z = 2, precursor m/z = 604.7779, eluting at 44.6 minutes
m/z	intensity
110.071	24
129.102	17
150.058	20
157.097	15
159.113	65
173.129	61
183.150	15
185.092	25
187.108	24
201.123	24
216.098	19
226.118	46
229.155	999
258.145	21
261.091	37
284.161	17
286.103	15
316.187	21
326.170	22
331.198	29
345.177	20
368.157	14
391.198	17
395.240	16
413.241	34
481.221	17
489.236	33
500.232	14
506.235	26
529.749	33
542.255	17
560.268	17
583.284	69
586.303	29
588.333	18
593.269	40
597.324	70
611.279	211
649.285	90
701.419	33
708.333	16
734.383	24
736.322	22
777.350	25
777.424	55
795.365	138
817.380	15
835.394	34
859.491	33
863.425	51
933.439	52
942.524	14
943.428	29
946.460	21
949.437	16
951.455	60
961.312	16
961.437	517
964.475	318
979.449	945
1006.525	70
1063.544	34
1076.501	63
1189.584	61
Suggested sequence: SVASSQPVSSEM (strong)
Modifications: none
Calculated monoisotopic mass: 1207.5391 Da
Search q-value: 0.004
Protein: Disabled homolog 2 (DAB2, P98082)
Organism: Homo sapiens
Observed mass: 1207.541 Da
Peak annotations:
ion	m/z
y1+	150.058
a2+	159.113
b2+	187.108
b3+	258.145
y2-H2O+	261.091
b4+	345.177
b6-H2O+	542.255
b6+	560.268
y6+	649.285
y7+	777.350
Likely interfering peptide: GSVTEHPSPSPL (2+, m/z 604.30): y2+ 229.155, y3+ 316.187, y4+ 413.241, y6+ 597.324, b6+ 611.279, b7+ 708.333, y7+ 734.383, b8+ 795.365, y8+ 863.425, y9+ 964.475, b10+ 979.449, y10+ 1063.544, b11+ 1076.501

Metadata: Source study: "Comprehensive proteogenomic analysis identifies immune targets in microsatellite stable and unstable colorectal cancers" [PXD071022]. Sample: Homo sapiens. Recorded for this sample: material: primary tumor tissue (colon); clinical group: colorectal adenocarcinoma; extract: HLA class I peptides (W6/32 immunoprecipitation). Take into account that no protease digestion was applied to these peptides. Instrument = Orbitrap Ascend.